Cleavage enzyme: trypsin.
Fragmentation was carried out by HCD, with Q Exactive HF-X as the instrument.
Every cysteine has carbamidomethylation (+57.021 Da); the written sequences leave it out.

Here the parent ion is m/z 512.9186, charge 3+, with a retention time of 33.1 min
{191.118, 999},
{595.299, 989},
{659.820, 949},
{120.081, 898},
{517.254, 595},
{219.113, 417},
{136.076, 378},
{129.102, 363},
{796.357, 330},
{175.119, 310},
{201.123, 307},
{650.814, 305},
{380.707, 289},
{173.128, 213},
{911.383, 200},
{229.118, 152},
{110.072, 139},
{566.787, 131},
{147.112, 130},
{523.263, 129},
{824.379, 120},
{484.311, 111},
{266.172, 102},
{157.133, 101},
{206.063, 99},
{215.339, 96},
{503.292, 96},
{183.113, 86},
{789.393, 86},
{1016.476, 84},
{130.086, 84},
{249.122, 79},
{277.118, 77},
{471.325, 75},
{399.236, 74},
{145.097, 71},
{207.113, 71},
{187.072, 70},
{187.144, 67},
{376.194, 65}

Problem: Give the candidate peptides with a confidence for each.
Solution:
#1 AFEGVGTDNDRVTR (0.99)

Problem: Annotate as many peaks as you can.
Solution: 175.119: y1, 266.172: y4^2, 380.707: y6^2, 517.254: y9^2, 566.787: y10^2, 595.299: y11^2, 659.820: y12^2, 219.113: b2, 1016.476: y9-NH3, 650.814: y12-H2O^2, 191.118: a2, 173.128: internal-VT-CO, 183.113: internal-VT-H2O, 187.072: internal-EG, 201.123: internal-VT, 249.122: internal-FE-CO, 277.118: internal-FE, 120.081: imm(F)
Probably mixed in: LDGSEFSNR, 2+, precursor 512.74. Ions: 229.118: b2, 376.194: y3, 523.263: y4, 796.357: y7, 911.383: y8